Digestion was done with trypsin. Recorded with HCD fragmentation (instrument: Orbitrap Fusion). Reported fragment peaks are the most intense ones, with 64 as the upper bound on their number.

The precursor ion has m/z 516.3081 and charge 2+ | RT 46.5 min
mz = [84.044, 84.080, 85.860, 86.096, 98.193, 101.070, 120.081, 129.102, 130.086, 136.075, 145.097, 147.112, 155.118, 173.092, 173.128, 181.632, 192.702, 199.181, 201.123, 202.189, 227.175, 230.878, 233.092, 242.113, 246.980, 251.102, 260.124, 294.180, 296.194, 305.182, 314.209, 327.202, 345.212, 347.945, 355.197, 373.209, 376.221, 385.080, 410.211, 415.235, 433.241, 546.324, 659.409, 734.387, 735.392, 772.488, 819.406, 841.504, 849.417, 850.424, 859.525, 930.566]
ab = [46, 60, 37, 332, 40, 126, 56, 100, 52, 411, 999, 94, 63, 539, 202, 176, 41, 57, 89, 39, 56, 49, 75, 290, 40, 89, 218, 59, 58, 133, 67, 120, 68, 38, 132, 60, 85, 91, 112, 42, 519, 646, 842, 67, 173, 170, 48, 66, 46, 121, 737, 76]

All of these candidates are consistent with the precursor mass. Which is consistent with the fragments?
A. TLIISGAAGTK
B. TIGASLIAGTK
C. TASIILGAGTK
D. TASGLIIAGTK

Which one? C, TASIILGAGTK. Count of matched b and y ions: 4 for A, 5 for B, 12 for C and 8 for D.

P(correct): 99%
Assignments:
| m/z | ion |
|---|---|
| 147.11 | y1 |
| 305.18 | y3 |
| 376.22 | y4 |
| 433.24 | y5 |
| 546.32 | y6 |
| 659.41 | y7 |
| 772.49 | y8 |
| 859.53 | y9 |
| 930.57 | y10 |
| 173.09 | b2 |
| 260.12 | b3 |
| 373.21 | b4 |
| 129.10 | y1-H2O |
| 130.09 | y1-NH3 |
| 415.24 | y5-H2O |
| 242.11 | b3-H2O |
| 355.20 | b4-H2O |
| 145.10 | a2 |
| 345.21 | a4 |
| 173.13 | internal SI-CO |
| 199.18 | internal II-CO |
| 201.12 | internal SI |
| 227.18 | internal II |
| 314.21 | internal SII |
| 84.08 | Imm-K-NH3 |
| 86.10 | Imm-L/I |